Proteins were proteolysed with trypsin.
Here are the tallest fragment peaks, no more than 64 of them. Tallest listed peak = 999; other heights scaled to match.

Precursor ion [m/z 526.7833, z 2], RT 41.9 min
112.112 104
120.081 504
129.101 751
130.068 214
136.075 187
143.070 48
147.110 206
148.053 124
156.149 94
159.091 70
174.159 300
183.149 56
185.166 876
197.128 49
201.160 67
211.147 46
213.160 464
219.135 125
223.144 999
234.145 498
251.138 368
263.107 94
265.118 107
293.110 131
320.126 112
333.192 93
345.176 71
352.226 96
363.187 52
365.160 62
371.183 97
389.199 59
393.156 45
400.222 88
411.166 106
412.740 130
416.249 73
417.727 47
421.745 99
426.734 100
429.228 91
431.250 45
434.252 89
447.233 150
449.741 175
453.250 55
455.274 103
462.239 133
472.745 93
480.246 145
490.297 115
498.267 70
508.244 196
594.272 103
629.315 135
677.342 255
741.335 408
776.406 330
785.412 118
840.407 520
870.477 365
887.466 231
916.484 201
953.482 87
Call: VLVFM[+15.9949]NWK
Confidence in the match: 99%
Elemental formula: C51H77N11O11S
Matched intensity: 40%
Residues whose order the peaks leave open: none
Ion assignments: a2 (185.166), y1-H2O (129.101), y6 (840.407), imm F (120.081), b2 (213.160), y5 (741.335), y6-CH4SO (776.406), y5-CH4SO (677.342), y1 (147.110), y3 (447.233), y4 (594.272), y2 (333.192), y7 (953.482), imm W (159.091)